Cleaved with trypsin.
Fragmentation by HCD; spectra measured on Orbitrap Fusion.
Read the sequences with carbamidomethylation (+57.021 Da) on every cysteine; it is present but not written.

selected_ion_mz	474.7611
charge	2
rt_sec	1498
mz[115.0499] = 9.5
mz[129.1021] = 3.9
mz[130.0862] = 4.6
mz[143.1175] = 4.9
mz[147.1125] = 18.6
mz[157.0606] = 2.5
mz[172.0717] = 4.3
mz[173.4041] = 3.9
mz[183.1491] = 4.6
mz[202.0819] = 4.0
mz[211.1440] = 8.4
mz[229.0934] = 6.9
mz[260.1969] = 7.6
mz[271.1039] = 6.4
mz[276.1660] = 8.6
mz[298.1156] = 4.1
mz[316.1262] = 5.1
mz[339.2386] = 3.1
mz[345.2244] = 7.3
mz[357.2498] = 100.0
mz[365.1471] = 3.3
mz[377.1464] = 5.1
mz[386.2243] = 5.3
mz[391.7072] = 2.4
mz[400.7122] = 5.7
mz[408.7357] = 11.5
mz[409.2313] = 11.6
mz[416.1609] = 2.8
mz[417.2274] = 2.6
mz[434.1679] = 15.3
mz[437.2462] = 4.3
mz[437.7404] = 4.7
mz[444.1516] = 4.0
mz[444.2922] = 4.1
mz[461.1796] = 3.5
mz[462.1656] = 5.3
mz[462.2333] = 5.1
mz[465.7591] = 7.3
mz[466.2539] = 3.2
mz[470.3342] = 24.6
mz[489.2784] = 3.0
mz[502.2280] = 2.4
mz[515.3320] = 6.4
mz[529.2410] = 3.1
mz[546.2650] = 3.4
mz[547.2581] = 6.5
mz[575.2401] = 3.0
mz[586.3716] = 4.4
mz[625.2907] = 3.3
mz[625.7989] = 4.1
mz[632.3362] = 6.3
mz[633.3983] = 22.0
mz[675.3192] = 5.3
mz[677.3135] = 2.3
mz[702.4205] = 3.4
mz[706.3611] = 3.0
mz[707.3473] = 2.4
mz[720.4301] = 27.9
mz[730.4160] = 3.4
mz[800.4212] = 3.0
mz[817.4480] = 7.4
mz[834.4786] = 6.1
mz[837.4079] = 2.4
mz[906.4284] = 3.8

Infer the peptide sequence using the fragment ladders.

The precursor appears at m/z 474.7611 with charge 2+; its neutral mass is 947.508 Da.

y series | from C-terminus | start H2O + H+ (19.018):
y1 147.1125: +128.0947 = K
y2 260.1969: +113.0844 = L/I
y3 357.2498: +97.0529 = P
y4 470.3342: +113.0844 = L/I
y5 633.3983: +163.0641 = Y
y6 720.4301: +87.0318 = S
y7 834.4786: +114.0485 = N
Whole peptide (MH+) minus the last y ion: 114.04 = possibly N, or G + G

b series (read from the N-terminus; start 1.007, a proton):
b 115.0499: +114.0426 = possibly N, or G + G
b 229.0934: +114.0435 = N
b 316.1262: +87.0328 = S

Together the steps give <gap 114.0426>NSYLPLK, with each open stretch written as its mass. L = Leu or Ile.

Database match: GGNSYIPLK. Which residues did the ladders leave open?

114.0426: GG, 114.043 by calculation
Whole peptide: calculated 947.508 Da, measured 947.508.

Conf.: confident
Peaks accounted for: y3 at 357.2498, y6 at 720.4301, y4 at 470.3342, y5 at 633.3983, y1 at 147.1125, y7-NH3^2 at 409.2313, y7-H2O^2 at 408.7357, b2 at 115.0499, int IP at 211.1440, y2 at 260.1969, y7-NH3 at 817.4480, precursor-H2O^2 at 465.7591, b3 at 229.0934, y7 at 834.4786, b5-NH3 at 462.1656, b4 at 316.1262, y8-NH3^2 at 437.7404, int IP-CO at 183.1491, y1-NH3 at 130.0862, y8-H2O^2 at 437.2462, int GN at 172.0717, b4-H2O at 298.1156, int NS at 202.0819, y1-H2O at 129.1021, b5-H2O at 461.1796, y6-H2O at 702.4205, int NSY at 365.1471, y3-H2O at 339.2386